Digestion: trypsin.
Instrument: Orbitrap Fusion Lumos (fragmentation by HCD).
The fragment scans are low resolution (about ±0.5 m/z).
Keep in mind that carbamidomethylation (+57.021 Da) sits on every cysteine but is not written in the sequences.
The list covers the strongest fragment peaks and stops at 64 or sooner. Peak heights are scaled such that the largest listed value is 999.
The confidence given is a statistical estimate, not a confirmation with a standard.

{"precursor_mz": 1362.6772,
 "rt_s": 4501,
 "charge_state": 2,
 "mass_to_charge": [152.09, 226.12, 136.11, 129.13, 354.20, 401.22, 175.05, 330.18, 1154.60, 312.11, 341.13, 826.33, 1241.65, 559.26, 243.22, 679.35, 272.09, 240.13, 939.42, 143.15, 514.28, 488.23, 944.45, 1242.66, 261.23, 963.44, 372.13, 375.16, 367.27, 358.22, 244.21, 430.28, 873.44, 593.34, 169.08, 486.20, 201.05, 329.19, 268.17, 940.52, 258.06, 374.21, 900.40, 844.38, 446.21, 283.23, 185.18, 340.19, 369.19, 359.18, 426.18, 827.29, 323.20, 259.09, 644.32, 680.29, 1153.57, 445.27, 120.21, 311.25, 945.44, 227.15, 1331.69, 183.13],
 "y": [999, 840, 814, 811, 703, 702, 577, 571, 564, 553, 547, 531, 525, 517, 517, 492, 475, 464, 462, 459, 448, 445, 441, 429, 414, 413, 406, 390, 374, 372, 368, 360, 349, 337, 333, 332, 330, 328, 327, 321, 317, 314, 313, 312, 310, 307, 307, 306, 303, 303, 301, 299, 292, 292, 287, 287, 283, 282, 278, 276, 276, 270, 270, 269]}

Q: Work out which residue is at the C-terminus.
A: R = arginine.

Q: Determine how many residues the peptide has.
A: The peptide has 24 residues.

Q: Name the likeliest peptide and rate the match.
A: {"AAEELEKEGINCNLTLLFSFAQAR": "90%"}

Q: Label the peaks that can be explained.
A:
mz,ion
401.22,b4
175.05,y1
826.33,y7
679.35,y6
272.09,b3
939.42,y8
143.15,b2
514.28,b5
940.52,y8 isotope
374.21,y3
900.40,b8
827.29,y7 isotope
680.29,y6 isotope
1153.57,y10
445.27,y4
120.21,immonium F

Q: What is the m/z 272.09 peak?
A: m/z 272.09 represents b3, namely the first 3 residues (AAE), charge 1+.

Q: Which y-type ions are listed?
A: y1, y3, y4, y6, y7, y8 and y10.

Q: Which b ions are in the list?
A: b2, b3, b4, b5 and b8.

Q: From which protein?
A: Transaldolase A (talA, P0A869), residues 141 to 164.